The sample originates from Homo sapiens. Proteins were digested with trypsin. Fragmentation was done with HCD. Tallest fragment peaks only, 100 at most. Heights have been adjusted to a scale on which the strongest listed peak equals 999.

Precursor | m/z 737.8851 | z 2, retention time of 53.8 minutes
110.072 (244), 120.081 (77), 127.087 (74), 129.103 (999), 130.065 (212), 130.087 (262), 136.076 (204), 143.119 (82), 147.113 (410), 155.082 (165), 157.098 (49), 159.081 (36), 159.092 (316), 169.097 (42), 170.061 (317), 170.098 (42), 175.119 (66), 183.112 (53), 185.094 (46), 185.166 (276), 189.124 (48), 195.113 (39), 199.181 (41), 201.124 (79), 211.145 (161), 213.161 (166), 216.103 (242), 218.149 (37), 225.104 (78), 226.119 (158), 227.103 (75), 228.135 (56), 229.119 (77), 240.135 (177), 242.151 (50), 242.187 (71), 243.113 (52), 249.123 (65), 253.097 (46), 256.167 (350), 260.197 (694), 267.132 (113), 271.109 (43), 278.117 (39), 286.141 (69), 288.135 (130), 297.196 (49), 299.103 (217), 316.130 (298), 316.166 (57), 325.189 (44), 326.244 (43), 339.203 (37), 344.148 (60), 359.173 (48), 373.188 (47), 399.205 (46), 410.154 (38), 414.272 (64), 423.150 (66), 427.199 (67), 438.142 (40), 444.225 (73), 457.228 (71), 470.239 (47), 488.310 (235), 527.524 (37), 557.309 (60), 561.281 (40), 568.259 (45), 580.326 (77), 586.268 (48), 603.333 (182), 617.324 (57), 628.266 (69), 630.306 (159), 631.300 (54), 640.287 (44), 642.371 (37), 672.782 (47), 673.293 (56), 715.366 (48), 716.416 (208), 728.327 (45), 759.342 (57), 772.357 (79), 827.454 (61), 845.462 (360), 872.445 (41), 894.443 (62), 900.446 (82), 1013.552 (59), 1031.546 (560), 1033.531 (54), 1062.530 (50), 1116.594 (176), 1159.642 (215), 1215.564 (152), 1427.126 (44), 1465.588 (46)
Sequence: WEKWELDLDIK
Match confidence: 99%
Elemental formula: C70H103N15O20; Theoretical neutral mass: 1473.7504 Da; Error: +3.6 ppm; Bond coverage: 8 of 10; Source protein: Vitamin K-dependent protein C (PROC, P04070); Residues: 273-283; Observed mass: 1473.756 Da; Stretches of unproven order: W1-E2, L8-D9
Peak assignments: 129.103 y1-H2O; 260.197 y2; 1031.546 y8; 147.113 y1; 845.462 y7; 159.092 immonium W; 316.130 b2; 130.087 y1-NH3; 488.310 y4; 1159.642 y9; 716.416 y6; 603.333 y5; 630.306 b4; 1215.564 b9; 288.135 a2; 580.326 y9^2; 444.225 b3; 242.187 y2-H2O; 457.228 int. LDLD; 427.199 b3-NH3; 827.454 y7-H2O; 344.148 int. DLD; 557.309 int. KWEL; 759.342 b5; 872.445 b6